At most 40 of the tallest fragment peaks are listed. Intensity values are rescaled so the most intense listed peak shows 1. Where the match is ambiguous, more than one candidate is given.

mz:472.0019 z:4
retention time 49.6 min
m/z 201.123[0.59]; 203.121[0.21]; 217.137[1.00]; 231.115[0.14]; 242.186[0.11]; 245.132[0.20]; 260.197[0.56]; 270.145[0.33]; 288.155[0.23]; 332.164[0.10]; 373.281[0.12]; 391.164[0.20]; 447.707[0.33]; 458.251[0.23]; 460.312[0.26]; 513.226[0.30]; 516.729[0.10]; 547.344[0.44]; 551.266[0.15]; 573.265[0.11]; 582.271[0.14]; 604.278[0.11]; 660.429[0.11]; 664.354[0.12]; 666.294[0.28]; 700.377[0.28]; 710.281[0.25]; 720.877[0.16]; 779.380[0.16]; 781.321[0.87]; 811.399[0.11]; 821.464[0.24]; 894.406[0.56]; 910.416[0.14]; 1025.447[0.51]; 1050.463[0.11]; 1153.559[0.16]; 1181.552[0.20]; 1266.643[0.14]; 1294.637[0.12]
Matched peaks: b2+ (201.123), y2-H2O+ (242.186), y2+ (260.197), int ISS-H2O (270.145), int ISS (288.155), b3+ (332.164), y3+ (373.281), y4+ (460.312), y5+ (547.344), b11-H2O++ (604.278), y6+ (660.429), y13++ (720.877)
Candidate sequences:
1. TVMLAARHDDDISSLLK, very high, 99%
Modified residues: none
Precursor error: +0.5 ppm
Explained intensity: 30%
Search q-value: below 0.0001
Protein's organism: Leishmania mexicana
Precursor neutral mass: 1883.978 Da

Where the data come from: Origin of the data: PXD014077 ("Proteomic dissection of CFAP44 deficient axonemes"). The specimen is from Leishmania mexicana MHOM/GT/2001/U1103. Sample details: strain: MHOM/GT/2001/U1103 Cas9 T7; material: flagellar skeletons (axonemes) of promastigotes; genotype: parental (Cas9 T7); extract: detergent- and salt-insoluble flagellar skeleton fraction. Peptides were produced with trypsin as the protease. Acquisition details: instrument Q Exactive, fragmentation HCD.